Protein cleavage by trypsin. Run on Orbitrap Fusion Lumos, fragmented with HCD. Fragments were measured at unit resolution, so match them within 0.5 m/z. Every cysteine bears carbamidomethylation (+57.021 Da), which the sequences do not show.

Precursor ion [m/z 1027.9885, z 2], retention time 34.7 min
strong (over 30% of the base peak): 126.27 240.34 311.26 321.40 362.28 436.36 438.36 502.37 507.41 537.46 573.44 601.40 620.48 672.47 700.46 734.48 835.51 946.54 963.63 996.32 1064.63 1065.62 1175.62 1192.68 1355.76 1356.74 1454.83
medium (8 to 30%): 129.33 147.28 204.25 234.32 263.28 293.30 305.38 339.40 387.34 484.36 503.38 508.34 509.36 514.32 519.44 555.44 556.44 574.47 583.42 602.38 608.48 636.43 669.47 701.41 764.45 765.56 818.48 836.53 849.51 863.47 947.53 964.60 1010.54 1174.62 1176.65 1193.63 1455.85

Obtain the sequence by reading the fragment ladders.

A precursor at m/z 1027.9885 with charge 2+ means a neutral mass of 2053.962 Da.

The y ladder begins at 19.018 (water plus a proton) and is read from the C-terminus:
y1 147.28: +128.26 = K/Q
y2 234.32: +87.04 = S
y3 321.40: +87.08 = S
y4 436.36: +114.96 = D
y5 507.41: +71.05 = A
y6 620.48: +113.07 = L/I
y7 734.48: +114.00 = N
y8 835.51: +101.03 = T
y9 963.63: +128.12 = K/Q
y10 1064.63: +101.00 = T
y11 1192.68: +128.05 = K/Q
y12 1355.76: +163.08 = Y
y13 1454.83: +99.07 = V
Last y ion to whole peptide (MH+): 600.14 = residues left unassigned

With a proton (1.007) as the starting point, the b ladder from the N-terminus reads:
b 240.34: +239.33 = residues left unassigned
b 387.34: +147.00 = perhaps F, or M(+15.99)
b 502.37: +115.03 = D
b 601.40: +99.03 = V
b 700.46: +99.06 = V
b 863.47: +163.01 = Y

The steps fix [239.33][147.00]DVVY(K/Q)T(K/Q)TNLADSS(K/Q), where a mass stands for residues that they leave open. I and L are not distinguished.

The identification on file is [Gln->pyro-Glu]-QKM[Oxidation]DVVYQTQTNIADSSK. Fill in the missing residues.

[Gln->pyro-Glu]-QK weighs 239.127, for the gap of 239.33.
M[Oxidation] weighs 147.035, for the gap of 147.00.
The whole peptide comes to 2053.963 Da, against 2053.962 measured.

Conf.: very strong
Marked peaks: 147.28 [y1]; 234.32 [y2]; 321.40 [y3]; 436.36 [y4]; 507.41 [y5]; 620.48 [y6]; 734.48 [y7]; 835.51 [y8]; 963.63 [y9]; 1064.63 [y10]; 1192.68 [y11]; 1355.76 [y12]; 1454.83 [y13]; 240.34 [b2]; 387.34 [b3]; 502.37 [b4]; 601.40 [b5]; 700.46 [b6]; 863.47 [b7]; 818.48 [y8-NH3]; 1174.62 [y11-H2O]; 669.47 [y12-H2O^2]; 484.36 [b4-H2O]; 583.42 [b5-H2O]; 573.44 [a5]; 672.47 [a6]; 503.38 [b4 iso1]; 508.34 [y5 iso1]; 602.38 [b5 iso1]; 701.41 [b6 iso1]; 836.53 [y8 iso1]; 964.60 [y9 iso1]; 1065.62 [y10 iso1]; 1193.63 [y11 iso1]; 1356.74 [y12 iso1]; 1455.85 [y13 iso1]